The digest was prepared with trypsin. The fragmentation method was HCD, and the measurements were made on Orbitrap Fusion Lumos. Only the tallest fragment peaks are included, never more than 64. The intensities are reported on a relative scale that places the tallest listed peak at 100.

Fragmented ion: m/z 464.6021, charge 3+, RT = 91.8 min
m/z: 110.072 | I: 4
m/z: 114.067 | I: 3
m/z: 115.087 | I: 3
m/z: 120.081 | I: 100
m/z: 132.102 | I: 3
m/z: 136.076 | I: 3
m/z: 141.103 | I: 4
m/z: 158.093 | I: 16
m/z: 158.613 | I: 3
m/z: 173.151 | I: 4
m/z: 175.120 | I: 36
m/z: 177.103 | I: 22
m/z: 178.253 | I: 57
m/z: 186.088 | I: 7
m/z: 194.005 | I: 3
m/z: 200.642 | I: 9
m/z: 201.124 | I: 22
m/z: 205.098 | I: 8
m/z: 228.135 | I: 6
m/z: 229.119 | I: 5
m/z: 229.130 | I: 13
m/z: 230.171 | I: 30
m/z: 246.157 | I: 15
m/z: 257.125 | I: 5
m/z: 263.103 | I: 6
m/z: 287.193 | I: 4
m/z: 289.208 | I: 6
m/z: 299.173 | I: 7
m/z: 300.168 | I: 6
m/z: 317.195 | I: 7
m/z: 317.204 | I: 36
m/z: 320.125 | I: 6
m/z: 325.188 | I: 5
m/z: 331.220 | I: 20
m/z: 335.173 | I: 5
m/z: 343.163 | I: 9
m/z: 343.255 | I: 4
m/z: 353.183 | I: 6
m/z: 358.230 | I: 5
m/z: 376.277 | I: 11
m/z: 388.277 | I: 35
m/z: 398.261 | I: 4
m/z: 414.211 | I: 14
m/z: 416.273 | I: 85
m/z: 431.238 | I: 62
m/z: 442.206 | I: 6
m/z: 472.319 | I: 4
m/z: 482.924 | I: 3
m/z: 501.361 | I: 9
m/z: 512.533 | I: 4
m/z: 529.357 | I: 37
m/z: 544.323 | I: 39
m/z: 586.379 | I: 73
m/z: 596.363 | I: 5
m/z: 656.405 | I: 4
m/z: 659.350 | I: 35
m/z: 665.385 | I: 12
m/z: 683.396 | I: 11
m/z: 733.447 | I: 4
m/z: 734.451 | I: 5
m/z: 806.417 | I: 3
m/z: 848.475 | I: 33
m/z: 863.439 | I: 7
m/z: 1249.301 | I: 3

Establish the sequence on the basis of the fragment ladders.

The precursor is at m/z 464.6021, its charge is 3+, and its neutral mass is 1390.784 Da.

The y series is read from the C-terminus and starts from water plus a proton (19.018):
y1 175.120: +156.102 = R
y2 246.157: +71.037 = A
y3 317.195: +71.038 = A
y4 431.238: +114.043 = N
y5 544.323: +113.085 = L/I
y6 659.350: +115.027 = D
y7 806.417: +147.067 = F
y8 863.439: +57.022 = G
MH+ exceeds the last y ion by 528.35, corresponding to a gap that this step does not resolve

b series, reading in from the N-terminus, initial value a proton (1.007):
b1 317.204: +316.197 = S with the terminal +229.16
b2 416.273: +99.069 = V
b3 529.357: +113.084 = L/I
b4 586.379: +57.022 = G
b5 733.447: +147.068 = F
b6 848.475: +115.028 = D

The peptide that matches is (tmt)-SVIGFDINAAR, with a calculated mass of 1390.777 Da. These steps cannot tell L from I.

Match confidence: confident, 99%
Annotated peaks:
120.081 immonium F
158.093 y1-NH3
175.120 y1
177.103 internal-GF-CO
186.088 internal-NA
201.124 internal-DI-CO
205.098 internal-GF
228.135 internal-IN
229.119 internal-DI
229.130 y2-NH3
230.171 tag ion
246.157 y2
257.125 internal-NAA
263.103 internal-FD
289.208 a1
299.173 internal-INA
300.168 y3-NH3
317.195 y3
317.204 b1
320.125 internal-GFD
343.163 internal-DIN
388.277 a2
398.261 b2-H2O
414.211 y4-NH3
416.273 b2
431.238 y4
501.361 a3
529.357 b3
544.323 y5
586.379 b4
659.350 y6
733.447 b5
806.417 y7
848.475 b6
863.439 y8